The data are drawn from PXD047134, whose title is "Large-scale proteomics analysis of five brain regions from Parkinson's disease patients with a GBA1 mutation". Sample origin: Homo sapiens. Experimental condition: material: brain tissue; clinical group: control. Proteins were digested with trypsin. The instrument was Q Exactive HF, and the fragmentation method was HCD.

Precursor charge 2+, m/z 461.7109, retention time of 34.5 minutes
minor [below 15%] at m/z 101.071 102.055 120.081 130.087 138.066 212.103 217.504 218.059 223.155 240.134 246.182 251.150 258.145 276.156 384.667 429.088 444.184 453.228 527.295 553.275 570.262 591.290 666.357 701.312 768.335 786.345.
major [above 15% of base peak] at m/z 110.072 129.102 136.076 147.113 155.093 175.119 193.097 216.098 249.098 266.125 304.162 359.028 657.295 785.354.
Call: HQSHEER
Confidence in the match: firm, 99%
PTMs: none | Error: +2.1 ppm | Explained intensity: 48% | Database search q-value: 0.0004 | From protein: Ferritin heavy chain (FTH1, P02794) | Protein's organism: Homo sapiens | Order not shown by the fragments: H4-E5
Ion assignments:
101.07,imm(Q)
102.06,imm(E)
110.07,imm(H)
175.12,y1
216.10,int. QS
249.10,b2-NH3
266.13,b2
304.16,y2
384.67,y6-NH3^2+
570.26,y4
657.30,y5
768.34,y6-NH3
785.35,y6